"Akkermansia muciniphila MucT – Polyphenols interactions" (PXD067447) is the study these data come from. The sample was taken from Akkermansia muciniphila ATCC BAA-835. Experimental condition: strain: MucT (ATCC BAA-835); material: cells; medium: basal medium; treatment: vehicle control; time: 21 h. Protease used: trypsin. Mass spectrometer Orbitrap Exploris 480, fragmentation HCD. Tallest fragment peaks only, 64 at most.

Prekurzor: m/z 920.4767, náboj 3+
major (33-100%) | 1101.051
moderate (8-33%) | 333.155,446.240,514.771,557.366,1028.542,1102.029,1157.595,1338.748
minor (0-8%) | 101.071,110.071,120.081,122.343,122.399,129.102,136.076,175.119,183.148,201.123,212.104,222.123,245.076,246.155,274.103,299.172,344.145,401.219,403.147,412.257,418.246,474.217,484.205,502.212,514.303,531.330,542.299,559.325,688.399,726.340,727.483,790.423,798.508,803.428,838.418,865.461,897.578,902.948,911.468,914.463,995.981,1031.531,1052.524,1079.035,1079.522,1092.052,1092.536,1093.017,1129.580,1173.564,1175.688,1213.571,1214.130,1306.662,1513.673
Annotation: [(175.119, "y1"), (246.155, "y2"), (688.399, "y6"), (803.428, "y7"), (1028.542, "y9"), (514.771, "y9++"), (1129.580, "y10"), (838.418, "y15++"), (902.948, "y16++"), (995.981, "y17++"), (1052.524, "y18++"), (1101.051, "y19++"), (1157.595, "y20++"), (1214.130, "y21++"), (333.155, "b3"), (446.240, "b4"), (559.325, "b5"), (1306.662, "b11"), (1092.052, "y19-H2O++"), (1092.536, "y19-NH3++"), (542.299, "b5-NH3"), (418.246, "a4"), (531.330, "a5"), (914.463, "precursor-H2O+++"), (212.104, "int(PN)"), (299.172, "int(GQL)"), (412.257, "int(GQLL)"), (101.071, "immonium Q"), (120.081, "immonium F")]
Proposed sequence: FGQLLPIWEEAPNLTPQDTEVLAR plus a sodium ion in place of a proton (+21.982 Da), site not determined (0.90)
Source protein: Twitching motility protein (Amuc_0165, B2ULW5)
Measured neutral mass: 2758.408 Da